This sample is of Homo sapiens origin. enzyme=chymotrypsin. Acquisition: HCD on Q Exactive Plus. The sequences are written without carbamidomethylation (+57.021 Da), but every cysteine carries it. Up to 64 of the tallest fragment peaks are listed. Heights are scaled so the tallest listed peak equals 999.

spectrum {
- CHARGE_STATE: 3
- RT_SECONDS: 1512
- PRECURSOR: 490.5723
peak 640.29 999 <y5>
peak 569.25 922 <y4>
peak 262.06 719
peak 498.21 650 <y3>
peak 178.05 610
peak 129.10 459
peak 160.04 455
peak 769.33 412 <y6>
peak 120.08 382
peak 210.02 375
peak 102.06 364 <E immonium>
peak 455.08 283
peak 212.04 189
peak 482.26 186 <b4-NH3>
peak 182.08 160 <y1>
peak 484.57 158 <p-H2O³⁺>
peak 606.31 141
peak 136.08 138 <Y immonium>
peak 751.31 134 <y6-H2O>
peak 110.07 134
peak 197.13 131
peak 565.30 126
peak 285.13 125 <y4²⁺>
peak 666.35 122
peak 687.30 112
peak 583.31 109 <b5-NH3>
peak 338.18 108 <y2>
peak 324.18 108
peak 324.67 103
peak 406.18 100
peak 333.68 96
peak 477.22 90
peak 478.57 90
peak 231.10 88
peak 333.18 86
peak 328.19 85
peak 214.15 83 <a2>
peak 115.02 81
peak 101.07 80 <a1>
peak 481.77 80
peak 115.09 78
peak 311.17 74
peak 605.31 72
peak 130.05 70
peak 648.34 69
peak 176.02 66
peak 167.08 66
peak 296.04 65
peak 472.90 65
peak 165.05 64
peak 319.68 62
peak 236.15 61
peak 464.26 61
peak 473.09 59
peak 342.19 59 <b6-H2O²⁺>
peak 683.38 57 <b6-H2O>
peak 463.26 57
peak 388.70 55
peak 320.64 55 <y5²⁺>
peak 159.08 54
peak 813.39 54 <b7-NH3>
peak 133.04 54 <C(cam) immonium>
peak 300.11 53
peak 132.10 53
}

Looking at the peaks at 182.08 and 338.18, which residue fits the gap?
It works out to 156.10, which fits arginine (R) (residue mass 156.10).

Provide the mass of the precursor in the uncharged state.
That works out to 1468.695 Da: (m/z − 1.00728) × 3.

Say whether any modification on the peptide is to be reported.
Modifications to report: none.

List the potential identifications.
QLKETTEAACRY
Assignment confidence: 0.99

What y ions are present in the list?
y1, y2, y3, y4, y5 and y6.

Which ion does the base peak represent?
The m/z 640.29 peak is y5, meaning the last 5 residues (AACRY), charge 1+.

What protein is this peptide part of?
Glutathione S-transferase kappa 1 (GSTK1, Q9Y2Q3), residues 167 to 178.